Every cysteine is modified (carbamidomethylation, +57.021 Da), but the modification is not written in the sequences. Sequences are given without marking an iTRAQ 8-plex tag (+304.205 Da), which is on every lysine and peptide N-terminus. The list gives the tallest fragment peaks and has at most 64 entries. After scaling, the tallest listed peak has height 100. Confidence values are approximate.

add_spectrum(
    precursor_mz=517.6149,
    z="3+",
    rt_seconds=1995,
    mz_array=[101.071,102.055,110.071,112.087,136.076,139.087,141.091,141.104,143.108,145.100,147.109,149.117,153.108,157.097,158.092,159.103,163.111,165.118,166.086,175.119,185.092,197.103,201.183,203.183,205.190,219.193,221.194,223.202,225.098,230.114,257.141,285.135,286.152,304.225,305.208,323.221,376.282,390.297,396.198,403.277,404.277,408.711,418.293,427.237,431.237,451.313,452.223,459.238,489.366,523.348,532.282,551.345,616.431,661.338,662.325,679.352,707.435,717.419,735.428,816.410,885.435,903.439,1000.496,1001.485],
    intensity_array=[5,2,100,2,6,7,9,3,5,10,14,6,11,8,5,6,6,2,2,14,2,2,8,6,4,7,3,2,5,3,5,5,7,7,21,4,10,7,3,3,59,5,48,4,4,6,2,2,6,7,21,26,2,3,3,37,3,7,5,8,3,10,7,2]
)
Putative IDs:
#1 VFPSHFTQQR	99%
Chemical formula: C64[13C]7H107N20[15N]O18
Precursor mass error: -5.1 ppm
Cleavages seen: 8 of 9
Organism: Capra hircus
Matched peaks:
ion	m/z
imm(Q)	101.071
imm(H)	110.071
imm(R-NH3)	112.087
int(PS-CO)	157.097
y1-NH3	158.092
y1	175.119
int(PS)	185.092
int(SH-CO)	197.103
int(SH)	225.098
int(TQ)	230.114
int(HF-CO)	257.141
int(HF)	285.135
y2-NH3	286.152
a1	376.282
b1	404.277
y6++	408.711
y3	431.237
y7++	452.223
a2	523.348
y4	532.282
b2	551.345
y5-H2O	661.338
y5-NH3	662.325
y5	679.352
a4	707.435
b4-H2O	717.419
b4	735.428
y6	816.410
y7-H2O	885.435
y7	903.439
y8	1000.496

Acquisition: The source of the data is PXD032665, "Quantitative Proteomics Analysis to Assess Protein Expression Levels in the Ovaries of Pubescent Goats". The sample derives from Capra hircus. Conditions of this sample: strain: Anhui white goat; material: ovary; itraq mix: prepubertal and pubertal ovaries. The digestion used trypsin. Measurements were performed with Q Exactive HF as the instrument.